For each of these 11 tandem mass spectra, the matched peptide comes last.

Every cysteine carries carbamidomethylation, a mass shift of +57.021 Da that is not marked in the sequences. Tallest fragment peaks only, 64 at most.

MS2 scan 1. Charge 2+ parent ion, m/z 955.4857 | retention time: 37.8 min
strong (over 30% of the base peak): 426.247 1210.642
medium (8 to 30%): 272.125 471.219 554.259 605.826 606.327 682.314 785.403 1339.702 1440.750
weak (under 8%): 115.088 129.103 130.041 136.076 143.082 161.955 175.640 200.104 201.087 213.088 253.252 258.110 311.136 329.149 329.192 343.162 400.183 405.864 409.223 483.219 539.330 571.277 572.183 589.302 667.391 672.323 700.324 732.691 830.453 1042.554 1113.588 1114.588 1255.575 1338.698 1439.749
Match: AAEAQTQPPWYQLPPGR (secure)
Matched intensity: 85%; Cleavages seen: 12 of 16
Fragment ions: y3 +PGR (329.19) | y4 +P (426.25) | y5 +L (539.33) | y6 +Q (667.39) | y7 +Y (830.45) | y9 +PW (1113.59) | y10 +P (1210.64) | y10²⁺ (605.83) | y11 +Q (1338.70) | y12 +T (1439.75) | b2 +AA (143.08) | b3 +E (272.13) | b4 +A (343.16) | b5 +Q (471.22) | b7 +TQ (700.32) | y4-NH3 (409.22) | b6-H2O (554.26) | b7-H2O (682.31) | a2 (115.09) | internal AQ (200.10) | internal AE (201.09) | internal EAQ-H2O (311.14) | internal EAQ (329.15) | internal AEAQ (400.18) | internal PPWYQL (785.40) | imm(Y) (136.08) | y10²⁺ 13C (606.33) | y9 13C (1114.59) | y11 13C (1339.70)

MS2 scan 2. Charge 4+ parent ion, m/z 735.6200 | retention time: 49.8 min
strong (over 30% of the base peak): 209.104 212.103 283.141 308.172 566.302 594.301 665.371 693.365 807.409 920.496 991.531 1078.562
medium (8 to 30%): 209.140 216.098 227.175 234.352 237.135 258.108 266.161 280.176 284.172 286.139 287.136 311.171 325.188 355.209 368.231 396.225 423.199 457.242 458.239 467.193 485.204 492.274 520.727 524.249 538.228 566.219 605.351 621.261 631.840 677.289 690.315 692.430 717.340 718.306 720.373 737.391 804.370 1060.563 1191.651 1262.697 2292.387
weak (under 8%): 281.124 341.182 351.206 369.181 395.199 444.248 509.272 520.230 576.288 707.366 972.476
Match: [Acetyl]-ADALTNAVAHVDDMPNALSALSDLHAHK (probable)
Matched intensity: 42%; Cleavages seen: 12 of 27
Fragment ions: y2 +HK (284.17) | y3 +A (355.21) | y4 +H (492.27) | y5 +L (605.35) | y6 +D (720.37) | y7 +S (807.41) | y8 +L (920.50) | y9 +A (991.53) | y10 +S (1078.56) | y11 +L (1191.65) | y12 +A (1262.70) | y12²⁺ (631.84) | y14²⁺ +PN (737.39) | y2-H2O (266.16) | y10-H2O (1060.56) | b4-H2O (395.20) | internal PNA (283.14) | internal TNA (287.14) | internal VAH (308.17) | internal PNAL (396.23) | internal AHVD (423.20)

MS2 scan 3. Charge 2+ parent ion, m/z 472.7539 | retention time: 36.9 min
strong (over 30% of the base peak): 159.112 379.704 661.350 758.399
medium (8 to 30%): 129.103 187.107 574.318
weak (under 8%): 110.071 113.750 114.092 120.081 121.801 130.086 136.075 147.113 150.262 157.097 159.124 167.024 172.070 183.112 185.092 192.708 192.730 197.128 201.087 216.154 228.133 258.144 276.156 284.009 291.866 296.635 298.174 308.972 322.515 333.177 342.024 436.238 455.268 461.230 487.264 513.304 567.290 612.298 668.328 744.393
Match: SVPSLQGEK (secure)
Matched intensity: 83%; Cleavages seen: 7 of 8
Fragment ions: y1 +K (147.11) | y2 +E (276.16) | y3 +G (333.18) | y4 +Q (461.23) | y5 +L (574.32) | y6 +S (661.35) | y7 +P (758.40) | y7²⁺ (379.70) | b2 +SV (187.11) | y1-H2O (129.10) | y1-NH3 (130.09) | y2-H2O (258.14) | a2 (159.11) | internal PS-CO (157.10) | internal PS (185.09) | internal VP (197.13) | internal PSL (298.17) | internal PSLQGE (612.30)

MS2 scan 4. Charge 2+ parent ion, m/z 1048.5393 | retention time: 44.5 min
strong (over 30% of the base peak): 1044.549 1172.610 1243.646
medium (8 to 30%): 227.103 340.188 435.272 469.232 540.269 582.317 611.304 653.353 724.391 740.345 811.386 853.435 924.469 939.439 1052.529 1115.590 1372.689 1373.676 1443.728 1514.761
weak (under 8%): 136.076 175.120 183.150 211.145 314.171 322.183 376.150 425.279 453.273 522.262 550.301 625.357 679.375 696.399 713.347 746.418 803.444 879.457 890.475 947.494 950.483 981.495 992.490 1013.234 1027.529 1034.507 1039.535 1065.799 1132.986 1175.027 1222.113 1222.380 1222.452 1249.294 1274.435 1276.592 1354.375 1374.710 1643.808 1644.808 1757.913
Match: LPELEAAEAGAPGSGPVDLFR (secure)
Matched intensity: 84%; Cleavages seen: 17 of 20
Fragment ions: y1 +R (175.12) | y3 +LF (435.27) | y4 +D (550.30) | y6 +PV (746.42) | y7 +G (803.44) | y8 +S (890.48) | y9 +G (947.49) | y10 +P (1044.55) | y11 +A (1115.59) | y12 +G (1172.61) | y13 +A (1243.65) | y14 +E (1372.69) | y15 +A (1443.73) | y16 +A (1514.76) | y17 +E (1643.81) | b2 +LP (211.15) | b3 +E (340.19) | b4 +L (453.27) | b5 +E (582.32) | b6 +A (653.35) | b7 +A (724.39) | b8 +E (853.44) | b9 +A (924.47) | b10 +G (981.50) | b11 +A (1052.53) | y10-NH3 (1027.53) | a2 (183.15) | a4 (425.28) | a6 (625.36) | a7 (696.40) | prec-H2O²⁺ (1039.54) | internal PE (227.10) | internal LEA (314.17) | internal PELE (469.23) | internal PELEA (540.27) | internal PELEAA (611.30) | y17 13C (1644.81)

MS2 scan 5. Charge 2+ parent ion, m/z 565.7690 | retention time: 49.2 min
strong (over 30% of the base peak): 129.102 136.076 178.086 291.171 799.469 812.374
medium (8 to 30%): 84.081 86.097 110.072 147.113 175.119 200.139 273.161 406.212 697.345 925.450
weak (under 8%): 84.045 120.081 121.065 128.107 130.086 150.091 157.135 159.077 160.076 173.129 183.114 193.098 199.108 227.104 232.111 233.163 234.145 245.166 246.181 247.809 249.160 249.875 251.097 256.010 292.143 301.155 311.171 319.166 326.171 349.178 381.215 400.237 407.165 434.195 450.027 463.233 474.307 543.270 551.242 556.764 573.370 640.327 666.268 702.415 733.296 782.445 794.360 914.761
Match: [Acetyl]-YIDGPHCVK (secure)
Matched intensity: 71%; Cleavages seen: 8 of 8
Fragment ions: y1 +K (147.11) | y2 +V (246.18) | y3 +C (406.21) | y4 +H (543.27) | y5 +P (640.33) | y6 +G (697.35) | y6²⁺ (349.18) | y7 +D (812.37) | y8 +I (925.45) | y8²⁺ (463.23) | b2 +[Acetyl]-YI (319.17) | b3 +D (434.20) | y1-H2O (129.10) | y1-NH3 (130.09) | y7-H2O (794.36) | b2-H2O (301.16) | a1 (178.09) | a2 (291.17) | prec-H2O²⁺ (556.76) | internal GPH (292.14) | internal DGPH (407.17) | imm(K-NH3) (84.08) | imm(L/I) (86.10) | imm(H) (110.07) | imm(Y) (136.08)

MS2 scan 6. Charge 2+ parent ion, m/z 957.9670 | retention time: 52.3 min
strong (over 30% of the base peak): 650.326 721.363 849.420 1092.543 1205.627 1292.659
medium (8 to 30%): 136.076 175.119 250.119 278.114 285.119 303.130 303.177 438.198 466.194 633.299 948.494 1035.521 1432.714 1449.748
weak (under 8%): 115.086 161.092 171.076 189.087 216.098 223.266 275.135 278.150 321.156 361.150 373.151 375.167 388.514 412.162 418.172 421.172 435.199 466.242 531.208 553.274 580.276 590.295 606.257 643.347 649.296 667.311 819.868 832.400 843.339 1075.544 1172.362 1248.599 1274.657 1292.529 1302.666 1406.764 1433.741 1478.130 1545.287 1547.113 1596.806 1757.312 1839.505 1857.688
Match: STNYR[Deamidated]SLGSVQAPSYGAR (secure)
Matched intensity: 83%; Cleavages seen: 15 of 17
Fragment ions: y1 +R (175.12) | y3 +GA (303.18) | y4 +Y (466.24) | y5 +S (553.27) | y6 +P (650.33) | y7 +A (721.36) | y8 +Q (849.42) | y9 +V (948.49) | y10 +S (1035.52) | y11 +G (1092.54) | y12 +L (1205.63) | y13 +S (1292.66) | y14 +R[Deamidated] (1449.75) | b2 +ST (189.09) | b3 +N (303.13) | b4 +Y (466.19) | y8-NH3 (832.40) | y13-H2O (1274.66) | y14-NH3 (1432.71) | b2-H2O (171.08) | b3-H2O (285.12) | b5-NH3 (606.26) | a2 (161.09) | a3 (275.14) | a4 (438.20) | internal TN (216.10) | internal NY-CO (250.12) | internal NY (278.11) | internal YR[Deamidated] (321.16) | internal NYR[Deamidated] (435.20) | imm(Y) (136.08)

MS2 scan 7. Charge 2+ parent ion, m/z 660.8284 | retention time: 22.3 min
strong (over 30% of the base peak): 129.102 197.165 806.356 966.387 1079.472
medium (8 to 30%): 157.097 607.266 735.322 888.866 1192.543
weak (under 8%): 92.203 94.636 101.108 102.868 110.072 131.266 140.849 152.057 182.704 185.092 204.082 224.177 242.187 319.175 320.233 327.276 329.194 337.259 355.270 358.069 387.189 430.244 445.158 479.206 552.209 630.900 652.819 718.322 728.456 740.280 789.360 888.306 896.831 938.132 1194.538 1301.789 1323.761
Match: KIICAQQCSGR (secure)
Matched intensity: 49%; Cleavages seen: 8 of 10
Fragment ions: y3 +SGR (319.18) | y4 +C (479.21) | y5 +Q (607.27) | y6 +Q (735.32) | y7 +A (806.36) | y8 +C (966.39) | y9 +I (1079.47) | y10 +I (1192.54) | b2 +KI (242.19) | b3 +I (355.27) | b2-H2O (224.18) | b3-H2O (337.26) | a1 (101.11) | a3 (327.28)

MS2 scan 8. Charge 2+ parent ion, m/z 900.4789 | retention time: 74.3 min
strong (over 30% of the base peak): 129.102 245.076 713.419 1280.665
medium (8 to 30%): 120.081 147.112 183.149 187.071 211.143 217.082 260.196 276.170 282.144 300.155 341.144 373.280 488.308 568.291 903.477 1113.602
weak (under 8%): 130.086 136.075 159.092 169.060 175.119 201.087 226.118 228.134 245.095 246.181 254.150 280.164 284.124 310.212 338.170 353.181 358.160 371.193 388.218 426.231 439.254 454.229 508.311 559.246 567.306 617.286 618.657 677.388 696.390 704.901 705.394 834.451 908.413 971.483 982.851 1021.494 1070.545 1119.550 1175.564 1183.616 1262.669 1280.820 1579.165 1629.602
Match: DEFKPLVEEPQN[Deamidated]LIK (probable)
Matched intensity: 49%; Cleavages seen: 8 of 14
Fragment ions: y1 +K (147.11) | y2 +I (260.20) | y3 +L (373.28) | y4 +N[Deamidated] (488.31) | y6 +PQ (713.42) | y12²⁺ (704.90) | b2 +DE (245.08) | b5 +FKP (617.29) | y1-H2O (129.10) | y1-NH3 (130.09) | y6-NH3 (696.39) | y14-NH3²⁺ (834.45) | a2 (217.08) | internal PLV (310.21) | internal PQN[Deamidated] (341.14) | internal VEE (358.16) | internal PLVE (439.25) | internal PQN[Deamidated]L (454.23) | imm(F) (120.08)

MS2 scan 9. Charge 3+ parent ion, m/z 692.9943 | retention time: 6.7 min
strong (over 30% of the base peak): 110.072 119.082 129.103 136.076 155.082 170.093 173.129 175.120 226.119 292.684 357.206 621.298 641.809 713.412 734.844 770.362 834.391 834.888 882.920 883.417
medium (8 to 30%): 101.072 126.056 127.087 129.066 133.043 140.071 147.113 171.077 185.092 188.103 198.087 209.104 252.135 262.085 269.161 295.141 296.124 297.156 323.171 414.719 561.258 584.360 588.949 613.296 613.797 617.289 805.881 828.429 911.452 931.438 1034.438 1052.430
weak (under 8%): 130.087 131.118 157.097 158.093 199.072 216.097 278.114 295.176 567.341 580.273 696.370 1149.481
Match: QSPPGAAGEGPGGADDEGPVRR (secure)
Matched intensity: 70%; Cleavages seen: 12 of 21
Fragment ions: y1 +R (175.12) | y5 (584.36) | y5²⁺ (292.68) | y6 +E (713.41) | y6²⁺ (357.21) | y7 +D (828.43) | y7²⁺ (414.72) | y12²⁺ (613.30) | y13²⁺ +G (641.81) | y15²⁺ +GE (734.84) | y16²⁺ +A (770.36) | y17²⁺ +A (805.88) | y18²⁺ +G (834.39) | y19²⁺ +P (882.92) | y19³⁺ (588.95) | y20²⁺ +P (931.44) | y20³⁺ (621.30) | b2 +QS (216.10) | y1-NH3 (158.09) | y5-NH3 (567.34) | y6-NH3 (696.37) | b2-H2O (198.09) | b2-NH3 (199.07) | b3-H2O (295.14) | b3-NH3 (296.12) | a1 (101.07) | a2 (188.10) | internal PG-CO (127.09) | internal GA (129.07) | internal PG (155.08) | internal SP-CO (157.10) | internal SP (185.09) | internal PGA (226.12) | internal PPG (252.14) | internal PGAA (297.16) | internal PPGA (323.17) | y12²⁺ 13C (613.80) | y18²⁺ 13C (834.89) | y19²⁺ 13C (883.42)

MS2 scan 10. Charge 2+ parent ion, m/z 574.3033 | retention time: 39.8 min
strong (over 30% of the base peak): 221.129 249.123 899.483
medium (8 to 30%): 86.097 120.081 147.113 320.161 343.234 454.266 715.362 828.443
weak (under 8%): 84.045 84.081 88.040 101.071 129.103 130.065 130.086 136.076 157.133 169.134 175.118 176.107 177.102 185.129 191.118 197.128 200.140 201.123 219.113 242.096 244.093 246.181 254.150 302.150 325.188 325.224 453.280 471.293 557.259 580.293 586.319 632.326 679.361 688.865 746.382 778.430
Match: TFALEDQPVK (secure)
Matched intensity: 90%; Cleavages seen: 8 of 9
Fragment ions: y1 +K (147.11) | y2 +V (246.18) | y3 +P (343.23) | y4 +Q (471.29) | y5 +D (586.32) | y6 +E (715.36) | y7 +L (828.44) | y8 +A (899.48) | b2 +TF (249.12) | b3 +A (320.16) | y1-H2O (129.10) | y1-NH3 (130.09) | y3-H2O (325.22) | y4-H2O (453.28) | y4-NH3 (454.27) | b3-H2O (302.15) | a2 (221.13) | internal AL-CO (157.13) | internal PV-CO (169.13) | internal AL (185.13) | internal FA-CO (191.12) | internal PV (197.13) | internal FA (219.11) | internal DQ (244.09) | internal QPV (325.19) | imm(E-H2O) (84.05) | imm(K-NH3) (84.08) | imm(L/I) (86.10) | imm(D) (88.04) | imm(Q) (101.07) | imm(F) (120.08)

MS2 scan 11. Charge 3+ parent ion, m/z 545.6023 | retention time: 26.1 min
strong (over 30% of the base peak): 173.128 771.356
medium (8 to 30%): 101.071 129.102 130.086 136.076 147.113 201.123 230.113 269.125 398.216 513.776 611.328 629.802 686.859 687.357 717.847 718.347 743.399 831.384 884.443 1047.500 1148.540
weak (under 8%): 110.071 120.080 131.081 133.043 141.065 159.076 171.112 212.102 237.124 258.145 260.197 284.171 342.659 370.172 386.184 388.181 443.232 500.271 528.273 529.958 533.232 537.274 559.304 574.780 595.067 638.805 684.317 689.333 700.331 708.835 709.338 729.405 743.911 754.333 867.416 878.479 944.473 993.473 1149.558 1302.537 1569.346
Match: SLGTQTYICNVNHK (secure)
Matched intensity: 70%; Cleavages seen: 11 of 13
Fragment ions: y1 +K (147.11) | y2 +H (284.17) | y3 +N (398.22) | y5 +NV (611.33) | y6 +C (771.36) | y6²⁺ (386.18) | y7 +I (884.44) | y8 +Y (1047.50) | y9 +T (1148.54) | y9²⁺ (574.78) | y10²⁺ +Q (638.81) | y11²⁺ +T (689.33) | y12²⁺ +G (717.85) | b2 +SL (201.12) | b3 +G (258.15) | y1-H2O (129.10) | y1-NH3 (130.09) | y6-NH3 (754.33) | y7-NH3 (867.42) | y10-H2O²⁺ (629.80) | y12-H2O²⁺ (708.84) | y12-NH3²⁺ (709.34) | a2 (173.13) | internal GT-CO (131.08) | internal GT-H2O (141.07) | internal GT (159.08) | internal LG (171.11) | internal TQ-H2O (212.10) | internal TQ (230.11) | internal GTQT (388.18) | imm(Q) (101.07) | imm(H) (110.07) | imm(C(cam)) (133.04) | imm(Y) (136.08) | y12²⁺ 13C (718.35)

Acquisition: The sample was obtained from Homo sapiens. Fragmentation type: HCD.